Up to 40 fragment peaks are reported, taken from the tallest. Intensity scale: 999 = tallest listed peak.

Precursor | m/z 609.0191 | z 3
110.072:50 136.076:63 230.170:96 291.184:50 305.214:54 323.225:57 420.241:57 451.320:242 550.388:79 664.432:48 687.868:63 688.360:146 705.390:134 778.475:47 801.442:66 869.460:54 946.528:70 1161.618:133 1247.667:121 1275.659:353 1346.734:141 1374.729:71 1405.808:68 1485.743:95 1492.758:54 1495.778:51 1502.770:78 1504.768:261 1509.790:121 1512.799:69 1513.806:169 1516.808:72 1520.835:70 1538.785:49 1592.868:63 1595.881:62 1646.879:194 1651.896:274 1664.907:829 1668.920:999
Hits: {"(+304.21)-DREIQTNNVK(+304.21)": "very high"}
Modified residues: a TMTpro tag on the N-terminus and a TMTpro tag on K10 | Molecular formula: C65[13C]14H135N19[15N]4O25 | Monoisotopic mass: 1824.0351 Da | Matched intensity: 33% | Bonds covered: 7 of 9 | Protein match: Autophagy-related protein 16-1 (ATG16L1, A0A9F3QTN9) | Location: 121-130 | Observed mass: 1824.035 Da | Residues whose order the peaks leave open: R2-E3, I4-Q5
Fragment annotation: 305.214 is tag ion, 420.241 is b(1), 451.320 is y(1), 550.388 is y(2), 664.432 is y(3), 687.868 is b(9) 2+, 688.360 is b(3)-NH3, 705.390 is b(3), 778.475 is y(4), 801.442 is b(4)-NH3, 946.528 is b(5), 1161.618 is b(7), 1247.667 is a(8), 1275.659 is b(8), 1346.734 is a(9), 1374.729 is b(9), 1405.808 is y(9)

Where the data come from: Derived from Python bivittatus. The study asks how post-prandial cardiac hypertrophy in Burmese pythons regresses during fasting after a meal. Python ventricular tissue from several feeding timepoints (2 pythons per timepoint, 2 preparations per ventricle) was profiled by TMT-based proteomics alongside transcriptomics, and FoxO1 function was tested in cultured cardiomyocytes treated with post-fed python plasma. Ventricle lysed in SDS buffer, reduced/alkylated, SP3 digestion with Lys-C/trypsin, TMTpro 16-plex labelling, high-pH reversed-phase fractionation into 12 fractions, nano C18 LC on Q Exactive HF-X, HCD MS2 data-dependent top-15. Sample conditions: material: heart ventricle tissue; mixed: pooled feeding timepoints (TMT multiplex). Digestion of the proteins employed trypsin. Source instrument: Q Exactive HF-X. Fragment m/z values are singly charged equivalents where a charge could be assigned, and as recorded otherwise.